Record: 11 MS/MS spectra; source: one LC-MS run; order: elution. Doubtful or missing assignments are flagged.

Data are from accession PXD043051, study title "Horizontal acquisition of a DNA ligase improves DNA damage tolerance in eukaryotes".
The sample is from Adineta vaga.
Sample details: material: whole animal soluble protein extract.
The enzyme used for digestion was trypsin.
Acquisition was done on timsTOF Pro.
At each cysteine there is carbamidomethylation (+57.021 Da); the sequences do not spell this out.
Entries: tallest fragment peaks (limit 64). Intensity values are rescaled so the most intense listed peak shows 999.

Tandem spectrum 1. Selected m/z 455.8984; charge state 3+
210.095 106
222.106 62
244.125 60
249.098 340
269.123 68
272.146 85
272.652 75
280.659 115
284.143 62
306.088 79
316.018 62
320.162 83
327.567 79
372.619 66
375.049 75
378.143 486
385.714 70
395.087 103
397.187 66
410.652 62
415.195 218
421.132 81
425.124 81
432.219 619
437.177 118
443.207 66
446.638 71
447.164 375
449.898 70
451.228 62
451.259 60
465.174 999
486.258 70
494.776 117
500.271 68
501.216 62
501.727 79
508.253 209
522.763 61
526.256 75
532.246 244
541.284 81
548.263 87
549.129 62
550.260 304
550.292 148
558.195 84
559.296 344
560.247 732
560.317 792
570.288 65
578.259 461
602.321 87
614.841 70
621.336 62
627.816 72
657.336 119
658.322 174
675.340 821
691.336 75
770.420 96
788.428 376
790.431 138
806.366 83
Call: [Glu->pyro-Glu]-EHESLLDKQER
Estimated confidence: fairly high, 85%
Molecular formula: C57H92N18O21
Precursor error: +3.6 ppm
Explained intensity: 74%
Peak labels: {"432.22": "y3", "560.32": "y4", "280.66": "y4 2+", "675.34": "y5", "788.43": "y6", "451.26": "y7 2+", "494.78": "y8 2+", "559.30": "y9 2+", "627.82": "y10 2+", "249.10": "b2", "378.14": "b3", "465.17": "b4", "578.26": "b5", "691.34": "b6", "806.37": "b7", "415.20": "y3-NH3", "272.15": "y4-NH3 2+", "657.34": "y5-H2O", "658.32": "y5-NH3", "770.42": "y6-H2O", "385.71": "y6-H2O 2+", "486.26": "y8-NH3 2+", "550.29": "y9-H2O 2+", "447.16": "b4-H2O", "560.25": "b5-H2O", "522.76": "b9-H2O 2+", "437.18": "a4", "550.26": "a5", "449.90": "parent-H2O 3+"}

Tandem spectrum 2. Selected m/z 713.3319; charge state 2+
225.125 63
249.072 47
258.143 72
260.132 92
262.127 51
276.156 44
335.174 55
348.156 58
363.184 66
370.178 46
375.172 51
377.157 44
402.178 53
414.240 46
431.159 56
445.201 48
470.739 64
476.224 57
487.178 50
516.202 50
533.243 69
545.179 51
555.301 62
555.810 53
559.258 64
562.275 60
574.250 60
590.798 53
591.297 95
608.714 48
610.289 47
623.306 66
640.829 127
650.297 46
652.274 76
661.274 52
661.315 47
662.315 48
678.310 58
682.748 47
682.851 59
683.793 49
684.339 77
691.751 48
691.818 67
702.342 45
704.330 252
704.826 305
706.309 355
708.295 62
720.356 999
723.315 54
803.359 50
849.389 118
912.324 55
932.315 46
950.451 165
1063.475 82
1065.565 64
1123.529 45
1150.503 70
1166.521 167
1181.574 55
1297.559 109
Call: KMDTTEPPYSEK
Estimated confidence: high, 99%
Molecular formula: C61H96N14O23S
Precursor error: -0.1 ppm
Explained intensity: 59%
Peak labels: {"276.16": "y2", "363.18": "y3", "623.31": "y5", "720.36": "y6", "849.39": "y7", "950.45": "y8", "1166.52": "y10", "1297.56": "y11", "375.17": "b3", "476.22": "b4", "706.31": "b6", "803.36": "b7", "402.18": "b7 2+", "1063.48": "b9", "1150.50": "b10", "258.14": "y2-H2O", "702.34": "y6-H2O", "559.26": "b5-H2O", "678.31": "a6", "704.33": "parent-H2O 2+", "704.83": "parent-NH3 2+", "348.16": "int. PYS", "574.25": "int. PPYSE"}

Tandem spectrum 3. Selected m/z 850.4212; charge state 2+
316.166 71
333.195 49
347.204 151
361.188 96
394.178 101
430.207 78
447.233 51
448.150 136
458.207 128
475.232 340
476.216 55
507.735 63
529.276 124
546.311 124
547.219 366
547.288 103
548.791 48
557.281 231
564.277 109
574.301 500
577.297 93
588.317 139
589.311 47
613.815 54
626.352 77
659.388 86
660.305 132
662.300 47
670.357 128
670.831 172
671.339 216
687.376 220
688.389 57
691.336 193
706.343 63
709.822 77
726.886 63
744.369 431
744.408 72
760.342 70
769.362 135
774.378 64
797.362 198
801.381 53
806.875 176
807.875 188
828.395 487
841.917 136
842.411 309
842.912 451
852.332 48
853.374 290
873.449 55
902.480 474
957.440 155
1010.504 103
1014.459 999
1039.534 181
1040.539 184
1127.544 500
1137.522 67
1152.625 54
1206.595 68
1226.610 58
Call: SCAEVIHPLAQVCSK isolated at M+1
Estimated confidence: fairly high, 85%
Molecular formula: C71H119N21O23S2
Explained intensity: 23%
Peak labels: {"394.18": "y3", "902.48": "y8", "1039.53": "y9", "1152.63": "y10", "626.35": "y11 2+", "448.15": "b4", "547.22": "b5", "660.31": "b6", "797.36": "b7", "1206.60": "b11", "475.23": "y4-H2O", "476.22": "y4-NH3", "769.36": "a7", "1040.54": "y9 M+1"}

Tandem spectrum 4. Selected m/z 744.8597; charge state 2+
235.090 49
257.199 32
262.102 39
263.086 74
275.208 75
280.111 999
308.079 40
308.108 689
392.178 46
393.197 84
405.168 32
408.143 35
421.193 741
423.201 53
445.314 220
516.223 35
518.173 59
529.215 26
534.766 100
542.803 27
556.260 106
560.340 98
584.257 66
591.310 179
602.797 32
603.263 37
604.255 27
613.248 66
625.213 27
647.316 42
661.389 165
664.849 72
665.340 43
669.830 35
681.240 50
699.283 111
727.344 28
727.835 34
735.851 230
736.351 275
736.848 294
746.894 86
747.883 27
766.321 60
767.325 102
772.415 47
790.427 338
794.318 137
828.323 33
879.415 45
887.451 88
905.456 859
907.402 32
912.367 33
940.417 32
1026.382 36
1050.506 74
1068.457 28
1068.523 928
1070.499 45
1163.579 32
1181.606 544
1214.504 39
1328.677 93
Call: unassigned

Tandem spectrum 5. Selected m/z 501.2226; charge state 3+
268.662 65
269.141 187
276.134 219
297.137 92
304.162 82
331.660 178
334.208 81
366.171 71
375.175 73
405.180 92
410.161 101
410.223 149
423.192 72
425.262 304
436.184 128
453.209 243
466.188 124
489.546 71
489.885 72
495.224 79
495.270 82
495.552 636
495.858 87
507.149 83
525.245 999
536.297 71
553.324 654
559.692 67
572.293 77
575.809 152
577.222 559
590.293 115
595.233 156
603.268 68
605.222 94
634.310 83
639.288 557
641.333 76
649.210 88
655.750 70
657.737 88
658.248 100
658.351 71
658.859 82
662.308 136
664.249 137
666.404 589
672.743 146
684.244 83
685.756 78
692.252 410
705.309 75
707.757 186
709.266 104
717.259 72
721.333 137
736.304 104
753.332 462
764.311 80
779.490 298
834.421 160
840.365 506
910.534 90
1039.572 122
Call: QWLD[Dehydrated]HSNWYDR
Estimated confidence: medium, 70%
Peak labels: {"453.21": "y3", "639.29": "y4", "753.33": "y5", "840.37": "y6", "525.25": "b4", "662.31": "b5", "331.66": "b5 2+", "375.18": "b6 2+", "436.18": "y3-NH3", "736.30": "y5-NH3", "297.14": "b2-H2O", "410.22": "b3-H2O", "366.17": "b6-H2O 2+", "423.19": "b7-H2O 2+", "634.31": "a5", "495.22": "parent-H2O 3+", "495.55": "parent-NH3 3+"}

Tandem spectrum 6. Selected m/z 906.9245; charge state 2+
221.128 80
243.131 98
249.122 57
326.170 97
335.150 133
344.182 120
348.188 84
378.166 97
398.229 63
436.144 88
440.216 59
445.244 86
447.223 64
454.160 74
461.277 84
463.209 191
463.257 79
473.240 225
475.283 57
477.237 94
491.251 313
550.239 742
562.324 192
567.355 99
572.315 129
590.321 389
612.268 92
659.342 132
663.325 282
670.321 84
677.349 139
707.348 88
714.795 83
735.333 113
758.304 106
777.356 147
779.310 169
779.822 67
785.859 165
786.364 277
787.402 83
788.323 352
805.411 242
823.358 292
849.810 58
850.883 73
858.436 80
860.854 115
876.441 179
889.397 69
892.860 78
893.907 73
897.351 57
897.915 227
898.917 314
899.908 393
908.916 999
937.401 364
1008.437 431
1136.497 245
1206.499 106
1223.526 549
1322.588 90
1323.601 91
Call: LETFASQPNCLSQCR isolated at M+2
Estimated confidence: high, 98%
Molecular formula: C74H119N23O26S2
Explained intensity: 27%
Peak labels: {"335.15": "y2", "463.21": "y3", "550.24": "y4", "663.33": "y5", "823.36": "y6", "937.40": "y7", "243.13": "b2", "344.18": "b3", "491.25": "b4", "326.17": "b3-H2O", "473.24": "b4-H2O", "463.26": "a4", "378.17": "int. ETF"}

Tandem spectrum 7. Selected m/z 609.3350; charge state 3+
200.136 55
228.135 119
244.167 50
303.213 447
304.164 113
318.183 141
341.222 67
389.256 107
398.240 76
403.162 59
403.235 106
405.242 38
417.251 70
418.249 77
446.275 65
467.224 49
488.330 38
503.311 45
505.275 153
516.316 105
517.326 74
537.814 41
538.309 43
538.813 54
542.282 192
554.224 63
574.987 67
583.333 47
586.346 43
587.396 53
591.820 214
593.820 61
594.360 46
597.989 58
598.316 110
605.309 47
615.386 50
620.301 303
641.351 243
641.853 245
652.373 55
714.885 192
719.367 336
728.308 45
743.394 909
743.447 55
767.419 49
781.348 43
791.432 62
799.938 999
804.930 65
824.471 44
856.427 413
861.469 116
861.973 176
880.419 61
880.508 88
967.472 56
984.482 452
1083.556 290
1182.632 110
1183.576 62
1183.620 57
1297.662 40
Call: no reliable match

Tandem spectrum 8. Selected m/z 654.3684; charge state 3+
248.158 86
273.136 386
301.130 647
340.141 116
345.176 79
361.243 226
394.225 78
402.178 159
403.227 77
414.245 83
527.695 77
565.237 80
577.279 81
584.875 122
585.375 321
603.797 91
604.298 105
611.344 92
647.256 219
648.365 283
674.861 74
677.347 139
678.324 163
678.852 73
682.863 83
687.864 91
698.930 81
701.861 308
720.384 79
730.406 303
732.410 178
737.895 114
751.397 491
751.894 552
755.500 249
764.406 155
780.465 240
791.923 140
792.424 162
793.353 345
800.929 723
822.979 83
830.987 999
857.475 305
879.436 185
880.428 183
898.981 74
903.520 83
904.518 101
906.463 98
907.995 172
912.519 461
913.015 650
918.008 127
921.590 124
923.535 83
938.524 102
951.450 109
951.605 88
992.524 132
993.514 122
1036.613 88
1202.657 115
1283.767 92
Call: HYTYLDTVGRPVVVITK
Estimated confidence: medium, 75%
Peak labels: {"248.16": "y2", "361.24": "y3", "755.50": "y7", "584.88": "y11 2+", "1283.77": "y12", "698.93": "y13 2+", "780.47": "y14 2+", "830.99": "y15 2+", "912.52": "y16 2+", "301.13": "b2", "402.18": "b3", "565.24": "b4", "678.32": "b5", "793.35": "b6", "603.80": "b10 2+", "701.86": "b12 2+", "751.40": "b13 2+", "800.93": "b14 2+", "857.48": "b15 2+", "908.00": "b16 2+", "951.61": "y9-NH3", "903.52": "y16-H2O 2+", "791.92": "b14-H2O 2+", "792.42": "b14-NH3 2+", "898.98": "b16-H2O 2+", "273.14": "a2", "648.37": "parent-H2O 3+", "414.25": "int. TVGR", "604.30": "b10 2+ M+1", "751.89": "b13 2+ M+1", "913.02": "y16 2+ M+1"}

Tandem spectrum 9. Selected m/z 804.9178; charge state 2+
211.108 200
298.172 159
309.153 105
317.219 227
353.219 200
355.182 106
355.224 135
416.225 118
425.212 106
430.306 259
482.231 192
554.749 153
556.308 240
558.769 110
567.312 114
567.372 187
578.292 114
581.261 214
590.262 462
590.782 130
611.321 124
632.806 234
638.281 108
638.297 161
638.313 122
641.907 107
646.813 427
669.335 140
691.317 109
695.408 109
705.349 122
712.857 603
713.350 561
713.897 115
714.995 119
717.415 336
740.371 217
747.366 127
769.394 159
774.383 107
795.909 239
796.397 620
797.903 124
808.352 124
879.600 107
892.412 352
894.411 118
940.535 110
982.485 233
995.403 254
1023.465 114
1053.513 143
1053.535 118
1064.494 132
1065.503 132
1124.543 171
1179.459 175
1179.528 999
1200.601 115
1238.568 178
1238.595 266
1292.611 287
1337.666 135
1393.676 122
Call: ALSVNAAQDATDLVAK with a sodium ion in place of a proton (+21.982 Da); the site is not settled
Estimated confidence: fairly high, 90%
Peak labels: {"317.22": "y3", "430.31": "y4", "717.42": "y7", "982.49": "y9", "1053.51": "y10", "1124.54": "y11", "1238.60": "y12", "1337.67": "y13", "669.34": "y13 2+", "712.86": "y14 2+", "769.39": "y15 2+", "556.31": "b6", "892.41": "b9", "1064.49": "b11", "1179.53": "b12", "1292.61": "b13", "353.22": "b4-H2O", "795.91": "parent-H2O 2+", "796.40": "parent-NH3 2+", "1065.50": "b11 M+1"}

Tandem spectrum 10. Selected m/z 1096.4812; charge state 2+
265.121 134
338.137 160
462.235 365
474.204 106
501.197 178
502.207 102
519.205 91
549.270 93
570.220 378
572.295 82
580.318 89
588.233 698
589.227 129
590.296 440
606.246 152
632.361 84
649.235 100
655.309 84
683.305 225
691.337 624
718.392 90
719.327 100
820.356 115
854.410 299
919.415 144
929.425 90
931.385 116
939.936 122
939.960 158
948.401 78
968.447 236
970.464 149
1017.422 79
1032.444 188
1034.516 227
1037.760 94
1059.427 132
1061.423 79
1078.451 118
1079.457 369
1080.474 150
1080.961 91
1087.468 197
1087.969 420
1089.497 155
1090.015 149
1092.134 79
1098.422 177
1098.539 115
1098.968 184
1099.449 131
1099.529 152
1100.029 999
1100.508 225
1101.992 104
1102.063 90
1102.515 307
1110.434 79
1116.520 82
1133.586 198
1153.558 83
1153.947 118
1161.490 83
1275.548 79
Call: EPD[Methyl]YSLNDEFNYTQWEK
Estimated confidence: low, 55%
Lower-ranked matches: E[Methyl]PDYSLNDEFNYTQWEK (very low, 35%)
The fragments leave the site open.
From protein: Uncharacterized protein (EDS130_LOCUS16606, A0A814FSX2)
Peak labels, taking the likeliest candidate: {"462.24": "y3", "590.30": "y4", "691.34": "y5", "854.41": "y6", "968.45": "y7", "519.21": "b4", "606.25": "b5", "719.33": "b6", "948.40": "b8", "338.14": "b3-H2O", "501.20": "b4-H2O", "588.23": "b5-H2O", "931.39": "b8-NH3", "1059.43": "b9-H2O", "1087.47": "parent-H2O 2+", "1087.97": "parent-NH3 2+"}

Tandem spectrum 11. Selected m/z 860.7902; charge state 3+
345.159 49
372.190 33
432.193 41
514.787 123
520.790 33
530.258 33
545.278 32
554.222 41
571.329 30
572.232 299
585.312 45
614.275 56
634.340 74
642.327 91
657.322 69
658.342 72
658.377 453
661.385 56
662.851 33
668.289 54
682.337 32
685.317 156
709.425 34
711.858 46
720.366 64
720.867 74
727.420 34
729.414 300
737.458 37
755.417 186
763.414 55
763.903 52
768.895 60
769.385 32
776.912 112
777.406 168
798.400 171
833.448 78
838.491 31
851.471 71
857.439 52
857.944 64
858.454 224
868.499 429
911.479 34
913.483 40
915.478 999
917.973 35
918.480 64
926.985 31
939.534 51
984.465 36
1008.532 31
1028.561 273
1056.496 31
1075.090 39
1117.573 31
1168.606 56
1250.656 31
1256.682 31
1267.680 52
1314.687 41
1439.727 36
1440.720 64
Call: MVNSPILIADNVGDILGEAP[Oxidation]DVLAK
Estimated confidence: medium, 65%
Peak labels: {"658.38": "y6", "729.41": "y7", "858.45": "y8", "915.48": "y9", "1028.56": "y10", "514.79": "y10 2+", "571.33": "y11 2+", "1256.68": "y12", "763.90": "y15 2+", "913.48": "y18 2+", "1075.09": "y21 2+", "345.16": "b3", "432.19": "b4", "642.33": "b6", "755.42": "b7", "868.50": "b8", "939.53": "b9", "1168.61": "b11", "1267.68": "b12", "1439.73": "b14", "851.47": "b8-NH3", "1250.66": "b12-NH3", "727.42": "a7"}